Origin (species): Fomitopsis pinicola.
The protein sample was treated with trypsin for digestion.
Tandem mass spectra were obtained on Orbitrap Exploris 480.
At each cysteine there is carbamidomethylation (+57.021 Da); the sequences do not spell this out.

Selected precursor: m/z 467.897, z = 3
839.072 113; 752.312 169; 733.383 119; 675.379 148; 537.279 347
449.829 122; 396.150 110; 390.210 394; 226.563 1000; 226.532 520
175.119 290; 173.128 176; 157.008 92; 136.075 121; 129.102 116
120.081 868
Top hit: EEHLQDLFGSAR [90%]
Formula: C60H92N18O21 | Monoisotopic mass: 1400.6684 Da | Explained intensity: 46% | Cleavages seen: 5 of 11 | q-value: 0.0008 | Protein match: ATPase V1/A1 complex subunit E (FOMPIDRAFT_132605, S8FIK9) | Residues: 91-102
Marked peaks:
120.081: Imm-F
175.119: y1
390.210: y4
396.150: b3
537.279: y5
752.312: b6